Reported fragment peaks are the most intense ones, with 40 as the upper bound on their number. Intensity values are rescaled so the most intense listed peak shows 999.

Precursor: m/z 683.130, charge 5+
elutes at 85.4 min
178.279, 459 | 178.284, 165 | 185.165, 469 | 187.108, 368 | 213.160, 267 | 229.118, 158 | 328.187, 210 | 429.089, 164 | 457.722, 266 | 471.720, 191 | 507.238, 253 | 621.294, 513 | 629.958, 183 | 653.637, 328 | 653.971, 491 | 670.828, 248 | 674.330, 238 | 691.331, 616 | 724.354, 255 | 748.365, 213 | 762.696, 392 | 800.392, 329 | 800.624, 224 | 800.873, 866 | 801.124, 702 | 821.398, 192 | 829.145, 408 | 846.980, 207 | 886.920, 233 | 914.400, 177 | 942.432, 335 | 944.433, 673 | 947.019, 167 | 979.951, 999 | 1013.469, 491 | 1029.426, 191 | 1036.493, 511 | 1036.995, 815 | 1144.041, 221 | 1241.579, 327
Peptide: VLDEHANYALDVLADMFFHSTFDENELKK
Estimated confidence: 90%
Modifications: none
Formula: C154H227N37O49S
Intensity explained: 67%
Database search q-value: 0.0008
Source protein: Uncharacterized zinc protease YmxG (ymxG, Q04805)
Taxon: Bacillus subtilis
Fragment annotation: 674.330 is y11²⁺; 821.398 is y13²⁺ +FF; 886.920 is y14²⁺ +M; 944.433 is y15²⁺ +D; 629.958 is y15³⁺; 979.951 is y16²⁺ +A; 653.637 is y16³⁺; 1036.493 is y17²⁺ +L; 691.331 is y17³⁺; 724.354 is y18³⁺ +V; 762.696 is y19³⁺ +D; 800.392 is y20³⁺ +L; 213.160 is b2 +VL; 328.187 is b3 +D; 942.432 is b8; 471.720 is b8²⁺; 1013.469 is b9 +A; 507.238 is b9²⁺; 1241.579 is b11 +LD; 621.294 is b11²⁺; 670.828 is b12²⁺ +V; 185.165 is a2; 229.118 is int LD; 653.971 is y16³⁺ isotope; 1036.995 is y17²⁺ isotope

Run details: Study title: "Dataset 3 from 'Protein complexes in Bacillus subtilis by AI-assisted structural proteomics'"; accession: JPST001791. The biological source of the sample is Bacillus subtilis subsp. subtilis str. 168. In-cell crosslinking mass spectrometry with the cleavable crosslinker DSSO was used to map protein-protein interactions in Bacillus subtilis. For this dataset the soluble proteome of crosslinked cells was separated by protein size exclusion chromatography into pools, each digested, with crosslinked peptides enriched and fractionated by cation exchange and peptide size exclusion chromatography before LC-MS; results were used to validate AlphaFold-Multimer models. Recorded for this sample: strain: 168; material: cells, soluble proteome; treatment: in-cell crosslinking with DSSO; extract: crosslinked peptides enriched by cation exchange and size exclusion chromatography. Protein cleavage by trypsin. Mass spectrometer: Orbitrap Fusion Lumos.